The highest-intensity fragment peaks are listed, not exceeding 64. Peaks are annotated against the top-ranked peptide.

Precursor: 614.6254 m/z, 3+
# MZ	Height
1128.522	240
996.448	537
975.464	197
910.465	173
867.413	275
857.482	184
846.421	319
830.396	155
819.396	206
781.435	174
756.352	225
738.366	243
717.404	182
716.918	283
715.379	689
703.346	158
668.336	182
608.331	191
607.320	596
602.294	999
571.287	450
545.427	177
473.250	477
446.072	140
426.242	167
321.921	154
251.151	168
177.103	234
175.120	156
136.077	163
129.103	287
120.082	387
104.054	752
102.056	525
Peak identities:
- y1 +R, 175.120
- y4 +NSP, 473.250
- y5 +E, 602.294
- y6 +I, 715.379
- y7 +M, 846.421
- y8 +E, 975.464
- b2 +HI, 251.151
- b5 +LNE, 607.320
- b6 +M, 738.366
- b7 +E, 867.413
- b8 +E, 996.448
- immonium E, 102.056
- immonium M, 104.054
Candidate: HILNEMEEMIENSPR
Match probability: 99%
Theoretical neutral mass: 1840.8448 Da
Mass error: +5.2 ppm
Share of listed intensity explained: 57%
Cleavages seen: 9 of 14
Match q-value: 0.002
Protein match: ATPase (SAMN02745219_02880, A0A1M6KGH9)
Measured neutral mass: 1840.854 Da
Peptide ends: one end was not made by the enzyme
Residues whose order the peaks leave open: H1-I2, L3-E5, N12-P14

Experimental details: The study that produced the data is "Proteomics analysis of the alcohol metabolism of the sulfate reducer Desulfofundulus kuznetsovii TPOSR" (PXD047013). Organism: Desulfofundulus sp. TPOSR. Recorded for this sample: strain: TPOSR (DSM 110707); genome: GCF_011393055.1; material: cells; treatment: methanol (20 mM) as electron donor; time: mid-exponential phase. The peptides result from digestion with trypsin. The fragmentation method was HCD, and the measurements were made on Orbitrap Exploris 480.